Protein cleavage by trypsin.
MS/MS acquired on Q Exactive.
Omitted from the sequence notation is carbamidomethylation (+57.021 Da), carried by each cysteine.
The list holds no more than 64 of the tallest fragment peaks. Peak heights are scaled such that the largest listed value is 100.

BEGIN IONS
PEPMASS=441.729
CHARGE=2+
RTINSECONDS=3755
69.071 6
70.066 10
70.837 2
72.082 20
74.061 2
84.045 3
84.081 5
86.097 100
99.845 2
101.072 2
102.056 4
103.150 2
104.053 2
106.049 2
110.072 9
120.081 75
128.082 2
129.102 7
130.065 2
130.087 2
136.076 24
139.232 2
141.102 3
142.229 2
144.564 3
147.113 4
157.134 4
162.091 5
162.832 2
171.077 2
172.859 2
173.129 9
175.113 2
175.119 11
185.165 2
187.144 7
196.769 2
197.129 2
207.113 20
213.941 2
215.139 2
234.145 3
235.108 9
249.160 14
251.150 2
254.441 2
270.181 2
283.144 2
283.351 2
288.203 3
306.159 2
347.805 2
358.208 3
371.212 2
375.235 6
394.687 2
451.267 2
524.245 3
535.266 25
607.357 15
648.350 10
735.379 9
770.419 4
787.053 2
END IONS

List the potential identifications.
#1 FSICSIR - 0.99

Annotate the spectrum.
{"86.097": "Imm-L/I", "120.081": "Imm-F", "535.266": "y4", "207.113": "a2", "175.119": "y1", "648.350": "y5", "735.379": "y6", "235.108": "b2", "375.235": "y3", "358.208": "y3-NH3", "288.203": "y2"}

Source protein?
Disintegrin and metalloproteinase domain-containing protein 10 (adam10a, A0A8C4GXJ2), residues 466 to 472.

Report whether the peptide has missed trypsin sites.
The peptide contains none.